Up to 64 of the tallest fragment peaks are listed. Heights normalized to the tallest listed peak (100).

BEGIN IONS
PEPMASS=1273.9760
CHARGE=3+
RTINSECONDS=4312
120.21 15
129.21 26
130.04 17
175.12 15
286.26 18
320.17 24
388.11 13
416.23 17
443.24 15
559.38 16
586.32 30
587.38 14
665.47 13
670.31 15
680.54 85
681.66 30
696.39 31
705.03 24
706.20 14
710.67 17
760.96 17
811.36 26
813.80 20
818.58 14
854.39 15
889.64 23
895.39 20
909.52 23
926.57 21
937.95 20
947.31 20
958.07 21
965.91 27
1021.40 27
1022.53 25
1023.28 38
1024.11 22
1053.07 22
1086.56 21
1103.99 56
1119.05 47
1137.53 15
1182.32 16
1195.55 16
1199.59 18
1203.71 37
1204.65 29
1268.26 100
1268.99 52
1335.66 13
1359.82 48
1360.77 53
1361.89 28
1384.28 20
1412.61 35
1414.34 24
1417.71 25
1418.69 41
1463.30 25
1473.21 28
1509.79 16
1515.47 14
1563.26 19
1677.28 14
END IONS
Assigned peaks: 320.17 b3, 586.32 b10 2+, 696.39 y6, 811.36 y7, 937.95 b17 2+, 965.91 b18 2+ or b29 3+, 1021.40 y9, 1103.99 b33 3+, 1195.55 y25-NH3 2+ or y25-H2O 2+, 1335.66 b27 2+, 1360.77 y13, 1361.89 y13 iso1, 1412.61 b12, 1417.71 y14, 1509.79 b13, 1515.47 y30 2+, 1677.28 y33 2+
ID: GDFFPPERPQQLPHGLGGIGMGLGPGGQPIDANHLNK as its M+1 isotope (confidence 25%); or GDFFPPERPQQLPHGLGGIGMGLGPGGQ[Deamidated]PIDANHLNK (confidence 10%); or none of these (confidence 65%)

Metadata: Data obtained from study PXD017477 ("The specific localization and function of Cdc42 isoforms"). Sample source (organism): Homo sapiens. Sample details: strain: HEK; material: cell lysate; extract: GFP-Trap immunoprecipitation, on-bead trypsin/LysC digest; time: 2 days after transfection. The enzyme used for digestion was trypsin. Peptides were fragmented with HCD and the spectra were recorded on Orbitrap Fusion. The fragment scans are low resolution (about ±0.5 m/z).